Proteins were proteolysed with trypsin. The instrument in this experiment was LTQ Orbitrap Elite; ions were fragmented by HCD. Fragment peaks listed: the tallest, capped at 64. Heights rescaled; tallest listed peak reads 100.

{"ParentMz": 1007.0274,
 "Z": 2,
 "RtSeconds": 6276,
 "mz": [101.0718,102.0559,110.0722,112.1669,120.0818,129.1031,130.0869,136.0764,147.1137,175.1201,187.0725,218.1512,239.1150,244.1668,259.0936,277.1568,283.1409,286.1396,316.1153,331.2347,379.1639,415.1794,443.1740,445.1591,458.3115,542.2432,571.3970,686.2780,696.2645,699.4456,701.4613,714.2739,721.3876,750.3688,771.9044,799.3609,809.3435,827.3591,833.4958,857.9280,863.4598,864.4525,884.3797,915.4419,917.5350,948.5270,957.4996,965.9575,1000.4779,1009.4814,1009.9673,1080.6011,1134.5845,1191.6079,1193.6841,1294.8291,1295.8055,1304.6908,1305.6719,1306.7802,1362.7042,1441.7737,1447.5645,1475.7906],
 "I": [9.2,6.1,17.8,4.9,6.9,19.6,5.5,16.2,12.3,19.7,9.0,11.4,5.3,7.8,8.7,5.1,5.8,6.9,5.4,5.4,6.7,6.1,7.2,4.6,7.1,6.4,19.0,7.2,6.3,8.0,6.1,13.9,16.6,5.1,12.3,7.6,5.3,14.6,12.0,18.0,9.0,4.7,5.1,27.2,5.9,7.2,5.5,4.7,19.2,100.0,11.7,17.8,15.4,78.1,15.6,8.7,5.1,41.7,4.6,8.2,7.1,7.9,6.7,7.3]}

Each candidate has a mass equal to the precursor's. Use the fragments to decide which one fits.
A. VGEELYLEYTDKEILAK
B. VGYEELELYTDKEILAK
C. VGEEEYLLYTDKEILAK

C fits best. Matched b and y ions: 10 for A, 8 for B and 12 for C.

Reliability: 99%
Peak identities: b8-H2O (915.44), a2 (129.10), y9 (1080.60), Imm-Y (136.08), y10 (1193.68), y1 (147.11), y2 (218.15), y11 (1306.78), b3 (286.14), Imm-E (102.06), y6 (701.46), b4 (415.18), y8 (917.54), y1-NH3 (130.09), y16++ (957.50), y3 (331.23), internal GEE (316.12), y14++ (864.45), internal GEEE (445.16)